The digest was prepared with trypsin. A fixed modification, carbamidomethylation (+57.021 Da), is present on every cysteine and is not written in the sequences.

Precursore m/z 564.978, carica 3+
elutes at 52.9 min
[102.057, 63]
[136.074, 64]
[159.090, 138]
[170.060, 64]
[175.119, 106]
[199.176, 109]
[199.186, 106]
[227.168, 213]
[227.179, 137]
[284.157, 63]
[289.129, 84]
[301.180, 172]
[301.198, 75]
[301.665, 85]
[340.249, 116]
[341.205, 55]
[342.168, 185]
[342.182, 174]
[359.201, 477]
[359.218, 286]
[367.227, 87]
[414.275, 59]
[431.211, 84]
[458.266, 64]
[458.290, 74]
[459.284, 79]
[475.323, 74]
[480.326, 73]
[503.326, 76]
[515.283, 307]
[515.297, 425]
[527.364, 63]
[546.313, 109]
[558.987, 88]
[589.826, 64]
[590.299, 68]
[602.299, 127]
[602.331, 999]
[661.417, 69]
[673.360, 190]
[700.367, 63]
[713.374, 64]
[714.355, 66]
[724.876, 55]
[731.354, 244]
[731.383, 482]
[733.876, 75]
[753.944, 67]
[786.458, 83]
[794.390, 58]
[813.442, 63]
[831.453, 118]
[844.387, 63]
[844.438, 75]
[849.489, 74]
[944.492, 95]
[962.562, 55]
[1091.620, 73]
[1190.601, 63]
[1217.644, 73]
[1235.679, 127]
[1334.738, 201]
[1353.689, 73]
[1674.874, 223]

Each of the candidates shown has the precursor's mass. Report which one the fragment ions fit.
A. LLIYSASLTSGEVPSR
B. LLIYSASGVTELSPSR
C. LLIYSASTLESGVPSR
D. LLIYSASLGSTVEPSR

LLIYSASTLESGVPSR, labeled C. Ion matches (b and y): 11 for A, 8 for B, 16 for C and 8 for D.

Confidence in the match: confident, 99%
What each peak is: y1 +R at 175.12, y3 +PS at 359.20, y4 +V at 458.27, y5 +G at 515.30, y6 +S at 602.33, y6(2+) at 301.67, y7 +E at 731.35, y8 +L at 844.44, y12 at 1190.60, y13 +Y at 1353.69, y14(2+) +I at 733.88, b2 +LL at 227.18, b4 +IY at 503.33, b9 at 962.56, b10 +E at 1091.62, b13 +SGV at 1334.74, y3-17 at 342.18, y7-17 at 714.36, y14-18(2+) at 724.88, b8-18 at 831.45, b12-18 at 1217.64, immonium Y at 136.07